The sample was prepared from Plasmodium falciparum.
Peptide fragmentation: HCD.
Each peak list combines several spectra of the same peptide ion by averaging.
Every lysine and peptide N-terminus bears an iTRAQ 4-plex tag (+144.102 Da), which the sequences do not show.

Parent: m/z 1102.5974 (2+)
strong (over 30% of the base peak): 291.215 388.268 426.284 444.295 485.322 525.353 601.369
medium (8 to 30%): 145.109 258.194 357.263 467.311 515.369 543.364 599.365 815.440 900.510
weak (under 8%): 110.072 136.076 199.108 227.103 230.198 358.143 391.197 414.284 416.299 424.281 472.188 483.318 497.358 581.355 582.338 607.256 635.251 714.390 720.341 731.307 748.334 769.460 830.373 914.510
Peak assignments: 291.215 is y1 +K, 388.268 is y2 +P, 485.322 is y3 +P, 599.365 is y4 +N, 714.390 is y5 +D, 815.440 is y6 +T, 914.510 is y7 +V, 258.194 is b1 +L, 357.263 is b2 +V, 444.295 is b3 +S, 543.364 is b4 +V, 769.460 is b6 +PE, 467.311 is y3-H2O, 581.355 is y4-H2O, 582.338 is y4-NH3, 426.284 is b3-H2O, 525.353 is b4-H2O, 230.198 is a1, 416.299 is a3, 515.369 is a4, 199.108 is int(PE-CO), 227.103 is int(PE), 358.143 is int(PEM), 391.197 is int(NYL), 472.188 is int(PEMN), 635.251 is int(PEMNY), 748.334 is int(PEMNYL), 136.076 is imm(Y), 145.109 is intact tag
Candidates: {"LVSVPEMNYLVTDNPPK": "secure"}
Chemical formula: C94[13C]6H162N22[15N]2O29S
Intensity explained: 83%